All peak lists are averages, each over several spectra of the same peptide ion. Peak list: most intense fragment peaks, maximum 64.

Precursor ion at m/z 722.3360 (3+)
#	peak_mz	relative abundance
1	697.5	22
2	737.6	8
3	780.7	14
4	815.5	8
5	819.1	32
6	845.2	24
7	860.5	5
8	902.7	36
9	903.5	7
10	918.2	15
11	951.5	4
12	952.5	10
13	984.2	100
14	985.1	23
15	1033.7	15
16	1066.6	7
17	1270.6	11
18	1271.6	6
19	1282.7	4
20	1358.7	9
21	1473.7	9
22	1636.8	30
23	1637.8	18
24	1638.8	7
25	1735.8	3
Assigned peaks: 697.5 (y7), 1282.7 (y11), 780.7 (y13^2+ +YN), 845.2 (y14^2+ +E), 902.7 (y15^2+ +D), 984.2 (y16^2+ +Y), 1033.7 (y17^2+ +V), 918.2 (b15^2+)
Interpretation: VVYDEYNHERYPPGDPSK, 99%
Modified residues: none
Elemental formula: C97H137N25O32
Explained intensity: 54%
Protein's organism: Zea mays

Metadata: Species sampled: Zea mays. Fragmentation technique: HCD. Low-resolution MS/MS; allow 0.5 m/z on fragment masses.